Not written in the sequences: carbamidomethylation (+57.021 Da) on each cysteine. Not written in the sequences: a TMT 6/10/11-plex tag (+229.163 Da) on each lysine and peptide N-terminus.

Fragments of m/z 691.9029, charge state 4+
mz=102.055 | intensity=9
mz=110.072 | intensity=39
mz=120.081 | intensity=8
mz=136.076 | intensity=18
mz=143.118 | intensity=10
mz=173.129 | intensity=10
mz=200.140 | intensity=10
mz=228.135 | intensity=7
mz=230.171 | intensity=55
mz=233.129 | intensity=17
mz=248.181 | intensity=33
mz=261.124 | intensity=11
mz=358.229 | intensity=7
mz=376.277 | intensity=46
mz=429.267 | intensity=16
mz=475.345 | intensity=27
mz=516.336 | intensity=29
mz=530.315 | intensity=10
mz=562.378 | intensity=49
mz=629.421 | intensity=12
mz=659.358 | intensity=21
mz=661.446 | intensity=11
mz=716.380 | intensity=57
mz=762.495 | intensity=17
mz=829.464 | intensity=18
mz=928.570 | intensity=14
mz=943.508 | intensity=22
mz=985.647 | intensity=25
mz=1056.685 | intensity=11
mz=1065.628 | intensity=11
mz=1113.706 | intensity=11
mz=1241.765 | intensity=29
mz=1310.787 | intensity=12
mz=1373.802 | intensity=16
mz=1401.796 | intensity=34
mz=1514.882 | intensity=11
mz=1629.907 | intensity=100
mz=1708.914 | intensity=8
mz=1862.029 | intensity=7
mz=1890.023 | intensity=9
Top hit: IGLKDAGQCIDPYITVSVK (99%)
Modifications: only the fixed ones
Elemental formula: C116[13C]12H213N26[15N]3O35S
Calculated mass: 2763.5813 Da
Backbone bonds with an ion: 13 of 18
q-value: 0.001
Precursor neutral mass: 2763.582 Da
Residues the ladder does not order: I1-D5, P12-Y13
What each peak is: 376.28 [y1]; 475.35 [y2]; 562.38 [y3]; 661.45 [y4]; 762.50 [y5]; 1708.91 [y13]; 985.65 [b5]; 1056.69 [b6]; 1113.71 [b7]; 1241.77 [b8]; 1401.80 [b9]; 1514.88 [b10]; 1629.91 [b11]; 1890.02 [b13]; 1373.80 [a9]; 1862.03 [a13]; 233.13 [int PY-CO]; 261.12 [int PY]; 136.08 [Y immonium]; 230.17 [intact tag]

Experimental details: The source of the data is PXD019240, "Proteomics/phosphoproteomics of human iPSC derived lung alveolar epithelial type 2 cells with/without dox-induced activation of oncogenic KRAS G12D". The sample under study is from Homo sapiens. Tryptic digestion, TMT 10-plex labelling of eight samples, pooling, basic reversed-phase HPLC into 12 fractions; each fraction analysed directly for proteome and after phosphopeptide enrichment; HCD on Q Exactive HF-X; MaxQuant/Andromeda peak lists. Sample conditions: strain: iPSC line with NKX2-1 GFP and SFTPC tdTomato reporters; material: iPSC-derived alveolar epithelial type 2 cells; genotype: doxycycline-inducible KRAS G12D in AAVS1; extract: whole proteome; tmt mix: doxycycline vs vehicle. Digestion: trypsin. Mass spectrometer used: Q Exactive HF-X. Note that fragments of known charge are reported as if singly charged.